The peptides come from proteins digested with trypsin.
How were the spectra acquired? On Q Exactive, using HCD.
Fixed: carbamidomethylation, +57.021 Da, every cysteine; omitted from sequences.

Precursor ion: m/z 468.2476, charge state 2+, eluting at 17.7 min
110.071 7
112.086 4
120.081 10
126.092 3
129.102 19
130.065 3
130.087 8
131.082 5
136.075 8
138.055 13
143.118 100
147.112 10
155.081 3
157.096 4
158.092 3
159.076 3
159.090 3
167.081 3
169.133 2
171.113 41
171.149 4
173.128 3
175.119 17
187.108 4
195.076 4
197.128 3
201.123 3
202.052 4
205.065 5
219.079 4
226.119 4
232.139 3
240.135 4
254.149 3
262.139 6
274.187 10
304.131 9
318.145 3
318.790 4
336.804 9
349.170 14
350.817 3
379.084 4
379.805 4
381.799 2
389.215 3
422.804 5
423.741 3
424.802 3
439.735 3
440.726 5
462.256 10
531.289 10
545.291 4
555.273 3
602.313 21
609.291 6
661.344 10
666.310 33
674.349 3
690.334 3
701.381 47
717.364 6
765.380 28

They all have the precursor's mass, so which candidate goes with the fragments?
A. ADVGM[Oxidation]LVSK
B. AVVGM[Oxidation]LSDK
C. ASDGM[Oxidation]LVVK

B, which is AVVGM[Oxidation]LSDK. Match counts for b and y ions: 1 for A, 9 for B and 3 for C.

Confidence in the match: secure
Fragment matches: 129.102 [y1-18] | 130.087 [y1-17] | 143.118 [a2] | 147.112 [y1] | 157.096 [int(VG)] | 171.113 [b2] | 173.128 [int(LS-28)] | 201.123 [int(LS)] | 205.065 [int(GM[Oxidation])] | 262.139 [y2] | 304.131 [int(VGM[Oxidation])] | 318.145 [int(GM[Oxidation]L)] | 349.170 [y3] | 462.256 [y4] | 545.291 [y5-64] | 602.313 [y6-64] | 609.291 [y5] | 666.310 [y6] | 674.349 [b7] | 701.381 [y7-64] | 765.380 [y7]